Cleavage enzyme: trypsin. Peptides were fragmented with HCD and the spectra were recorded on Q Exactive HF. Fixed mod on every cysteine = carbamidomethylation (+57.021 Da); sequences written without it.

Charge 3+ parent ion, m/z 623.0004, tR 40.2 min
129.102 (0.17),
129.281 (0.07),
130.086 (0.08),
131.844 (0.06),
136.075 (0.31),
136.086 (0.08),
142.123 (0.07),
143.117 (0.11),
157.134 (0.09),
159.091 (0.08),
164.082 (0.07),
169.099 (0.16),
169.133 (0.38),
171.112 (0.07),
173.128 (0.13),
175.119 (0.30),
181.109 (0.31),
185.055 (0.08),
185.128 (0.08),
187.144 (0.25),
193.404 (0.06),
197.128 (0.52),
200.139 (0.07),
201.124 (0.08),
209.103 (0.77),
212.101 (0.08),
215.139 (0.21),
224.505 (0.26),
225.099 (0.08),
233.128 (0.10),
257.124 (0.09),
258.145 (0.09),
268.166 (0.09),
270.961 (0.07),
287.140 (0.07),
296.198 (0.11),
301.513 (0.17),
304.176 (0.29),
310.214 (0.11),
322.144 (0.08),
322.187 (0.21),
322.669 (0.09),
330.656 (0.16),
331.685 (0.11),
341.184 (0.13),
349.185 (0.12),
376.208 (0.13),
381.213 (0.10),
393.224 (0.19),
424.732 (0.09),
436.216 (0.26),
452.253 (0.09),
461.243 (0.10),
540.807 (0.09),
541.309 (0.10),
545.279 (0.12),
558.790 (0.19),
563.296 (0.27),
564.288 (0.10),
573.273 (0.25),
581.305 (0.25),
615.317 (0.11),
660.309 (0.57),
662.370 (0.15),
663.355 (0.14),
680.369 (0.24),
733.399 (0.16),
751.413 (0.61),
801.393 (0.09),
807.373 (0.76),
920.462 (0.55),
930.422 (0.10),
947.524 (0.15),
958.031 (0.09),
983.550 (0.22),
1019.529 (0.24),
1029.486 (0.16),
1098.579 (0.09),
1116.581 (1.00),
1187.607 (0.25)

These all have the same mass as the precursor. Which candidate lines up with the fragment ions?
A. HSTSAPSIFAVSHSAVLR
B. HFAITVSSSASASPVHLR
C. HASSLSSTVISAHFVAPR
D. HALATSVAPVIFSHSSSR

The answer is D. Matches (b and y ions) = 3 for A, 1 for B, 2 for C and 22 for D.

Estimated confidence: 99%
Peak annotations: [(175.119, "y1 +R"), (349.185, "y3 +SS"), (436.216, "y4 +S"), (573.273, "y5 +H"), (287.140, "y5^2+"), (660.309, "y6 +S"), (330.656, "y6^2+"), (807.373, "y7 +F"), (920.462, "y8 +I"), (1019.529, "y9 +V"), (1116.581, "y10 +P"), (558.790, "y10^2+"), (1187.607, "y11 +A"), (209.103, "b2 +HA"), (322.187, "b3 +L"), (393.224, "b4 +A"), (581.305, "b6 +TS"), (680.369, "b7 +V"), (751.413, "b8 +A"), (376.208, "b8^2+"), (424.732, "b9^2+ +P"), (947.524, "b10 +V"), (322.144, "y6-NH3^2+"), (1098.579, "y10-H2O"), (304.176, "b3-H2O"), (563.296, "b6-H2O"), (662.370, "b7-H2O"), (331.685, "b7-H2O^2+"), (733.399, "b8-H2O"), (181.109, "a2"), (143.117, "int. VA-CO"), (157.134, "int. AL-CO"), (169.099, "int. AP"), (169.133, "int. PV-CO"), (171.112, "int. VA"), (185.128, "int. AL"), (197.128, "int. PV"), (225.099, "int. SH"), (258.145, "int. SVA"), (268.166, "int. VAP"), (310.214, "int. PVI")]